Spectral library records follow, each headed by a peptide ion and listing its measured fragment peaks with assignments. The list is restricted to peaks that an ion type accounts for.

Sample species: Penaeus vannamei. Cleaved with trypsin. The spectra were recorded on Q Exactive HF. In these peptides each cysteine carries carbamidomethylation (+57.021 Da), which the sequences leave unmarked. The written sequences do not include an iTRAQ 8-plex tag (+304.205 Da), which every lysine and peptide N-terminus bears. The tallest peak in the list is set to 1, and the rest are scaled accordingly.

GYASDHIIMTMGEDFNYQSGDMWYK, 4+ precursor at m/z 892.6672
(101.0713; 0.09) <imm Q>; (104.0531; 0.14) <imm M>; (110.0716; 0.38) <imm H>; (136.0757; 1.00) <imm Y>; (159.0915; 0.66) <imm W>; (187.0710; 0.07) <int(GE)>; (235.1073; 0.13) <int(YA)>; (260.0861; 0.11) <int(SGD)>;
(262.1189; 0.11) <int(FN)>; (263.1022; 0.07) <int(DF)>; (292.1291; 0.14) <int(YQ)>; (302.0975; 0.10) <int(GED)>; (388.1466; 0.08) <int(QSGD)>; (433.1386; 0.08) <int(MGED)>; (451.3129; 0.95) <y1>; (468.2266; 0.89) <b6^2>;
(524.7694; 0.69) <b7^2>; (581.3110; 0.55) <b8^2>; (614.3764; 0.87) <y2>; (646.8315; 0.23) <b9^2>; (688.3505; 0.52) <b10-H2O^2>; (697.3555; 0.19) <b10^2>; (753.8691; 0.07) <b11-H2O^2>; (791.3858; 0.11) <b12^2>;
(798.3888; 0.31) <b5>; (800.4581; 0.35) <y3>; (855.9094; 0.10) <b13^2>; (913.4218; 0.40) <b14^2>; (931.4983; 0.11) <y4>; (935.4478; 0.24) <b6>; (1043.9753; 0.13) <b16^2>; (1048.5292; 0.19) <b7>;
(1103.5449; 0.12) <y6>; (1161.6130; 0.18) <b8>; (1190.5753; 0.19) <y7>; (1292.6572; 0.08) <b9>
Match confidence: almost certain